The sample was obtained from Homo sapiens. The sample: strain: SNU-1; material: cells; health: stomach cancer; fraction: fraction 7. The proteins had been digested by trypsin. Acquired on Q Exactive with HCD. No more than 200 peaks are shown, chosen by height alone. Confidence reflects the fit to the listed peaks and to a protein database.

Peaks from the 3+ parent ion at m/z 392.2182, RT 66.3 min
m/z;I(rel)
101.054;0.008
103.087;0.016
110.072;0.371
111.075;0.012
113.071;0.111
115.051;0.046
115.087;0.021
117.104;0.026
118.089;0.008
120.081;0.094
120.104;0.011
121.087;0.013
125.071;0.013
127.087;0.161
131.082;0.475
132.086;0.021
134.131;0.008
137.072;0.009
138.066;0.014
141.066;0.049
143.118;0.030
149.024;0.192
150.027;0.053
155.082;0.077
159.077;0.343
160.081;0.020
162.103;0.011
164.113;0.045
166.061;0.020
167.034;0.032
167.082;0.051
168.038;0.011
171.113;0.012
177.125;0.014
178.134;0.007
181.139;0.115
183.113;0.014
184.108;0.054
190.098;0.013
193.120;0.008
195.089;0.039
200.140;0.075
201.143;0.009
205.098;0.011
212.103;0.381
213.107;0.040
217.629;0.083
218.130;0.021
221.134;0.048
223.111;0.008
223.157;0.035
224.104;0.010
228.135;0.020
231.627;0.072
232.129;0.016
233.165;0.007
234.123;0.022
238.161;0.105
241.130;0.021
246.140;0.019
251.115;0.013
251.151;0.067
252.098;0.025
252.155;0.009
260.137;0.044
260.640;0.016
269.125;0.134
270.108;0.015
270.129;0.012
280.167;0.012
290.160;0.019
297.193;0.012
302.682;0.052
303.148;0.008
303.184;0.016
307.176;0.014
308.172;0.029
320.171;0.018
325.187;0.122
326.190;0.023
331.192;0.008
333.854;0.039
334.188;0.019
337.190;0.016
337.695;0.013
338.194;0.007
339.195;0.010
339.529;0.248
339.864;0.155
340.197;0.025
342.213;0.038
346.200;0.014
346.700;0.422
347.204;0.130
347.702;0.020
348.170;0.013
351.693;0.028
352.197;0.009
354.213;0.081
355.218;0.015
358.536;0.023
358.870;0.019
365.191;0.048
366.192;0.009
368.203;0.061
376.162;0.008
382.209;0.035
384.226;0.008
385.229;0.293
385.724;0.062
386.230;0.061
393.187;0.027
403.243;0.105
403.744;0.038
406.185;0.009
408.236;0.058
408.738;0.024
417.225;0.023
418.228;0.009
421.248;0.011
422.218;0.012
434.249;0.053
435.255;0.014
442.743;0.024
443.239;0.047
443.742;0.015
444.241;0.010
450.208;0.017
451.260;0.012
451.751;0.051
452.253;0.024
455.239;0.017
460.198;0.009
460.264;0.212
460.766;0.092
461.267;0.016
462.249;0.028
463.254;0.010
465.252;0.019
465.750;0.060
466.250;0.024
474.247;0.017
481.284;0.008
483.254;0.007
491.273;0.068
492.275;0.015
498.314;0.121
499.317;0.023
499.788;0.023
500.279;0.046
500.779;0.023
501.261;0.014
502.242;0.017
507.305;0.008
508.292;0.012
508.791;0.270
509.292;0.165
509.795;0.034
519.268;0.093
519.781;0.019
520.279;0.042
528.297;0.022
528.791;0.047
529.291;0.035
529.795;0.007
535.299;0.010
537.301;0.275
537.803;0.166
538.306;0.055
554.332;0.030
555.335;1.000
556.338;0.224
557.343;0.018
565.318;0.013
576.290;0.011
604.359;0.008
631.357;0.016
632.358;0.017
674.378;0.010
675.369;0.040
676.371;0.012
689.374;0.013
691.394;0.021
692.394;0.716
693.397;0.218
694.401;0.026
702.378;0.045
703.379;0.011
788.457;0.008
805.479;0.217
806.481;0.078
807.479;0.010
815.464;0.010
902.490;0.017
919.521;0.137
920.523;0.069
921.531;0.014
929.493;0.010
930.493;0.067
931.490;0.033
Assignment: TGPNLHGLFGR[Label:13C(6)]
Certainty: 0.99
Share of listed intensity explained: 77%
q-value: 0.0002
Order not shown by the fragments: none
Labelled peaks: imm(H) = 110.07 | imm(H) isotope = 111.08 | imm(F) = 120.08 | internal-GP-CO = 127.09 | a2 = 131.08 | a2 isotope = 132.09 | b2-H2O = 141.07 | internal-GL-CO = 143.12 | internal-GP = 155.08 | b2 = 159.08 | b2 isotope = 160.08 | y1-NH3 = 164.11 | internal-GL = 171.11 | y1 = 181.14 | internal-PN-CO = 184.11 | y3++ = 193.12 | internal-HG = 195.09 | internal-FG = 205.10 | internal-PN = 212.10 | internal-PN isotope = 213.11 | y2-NH3 = 221.13 | internal-LH-CO = 223.16 | a3 = 228.14 | y2 = 238.16 | internal-LH = 251.15 | internal-LH isotope = 252.16 | internal-GPN = 269.13 | internal-GPN isotope = 270.13 | y8+++ = 307.18 | internal-LHG = 308.17 | internal-PNL = 325.19 | internal-PNL isotope = 326.19 | y9+++ = 339.53 | y9+++ isotope = 339.86 | y9+++ 2nd isotope = 340.20 | y6++ = 346.70 | y6++ isotope = 347.20 | y10+++ = 358.54 | y10+++ isotope = 358.87 | internal-NLH = 365.19 | internal-NLH isotope = 366.19 | y3-NH3 = 368.20 | internal-GPNL = 382.21 | y3 = 385.23 | y3 isotope = 386.23 | y7++ = 403.24 | y7++ isotope = 403.74 | internal-NLHG = 422.22 | y8-NH3++ = 451.75 | y8-NH3++ isotope = 452.25 | internal-HGLF = 455.24 | y8++ = 460.26 | y8++ isotope = 460.77 | y8++ 2nd isotope = 461.27 | internal-PNLH = 462.25 | internal-PNLH isotope = 463.25 | y4-NH3 = 481.28 | b5 = 483.25 | y4 = 498.31 | y4 isotope = 499.32 | y9-NH3++ = 500.28 | y9-NH3++ isotope = 500.78 | y9++ = 508.79 | y9++ isotope = 509.29 | y9++ 2nd isotope = 509.80 | internal-PNLHG = 519.27 | y10-NH3++ = 528.79 | y10-NH3++ isotope = 529.29 | y10-NH3++ 2nd isotope = 529.80 | y10++ = 537.30 | y10++ isotope = 537.80 | y10++ 2nd isotope = 538.31 | y5 = 555.34 | y5 isotope = 556.34 | y5 2nd isotope = 557.34 | y6-NH3 = 675.37 | y6-NH3 isotope = 676.37 | y6 = 692.39 | y6 isotope = 693.40 | y6 2nd isotope = 694.40 | y7-NH3 = 788.46 | y7 = 805.48 | y7 isotope = 806.48 | y7 2nd isotope = 807.48 | y8-NH3 = 902.49 | y8 = 919.52 | y8 isotope = 920.52 | y8 2nd isotope = 921.53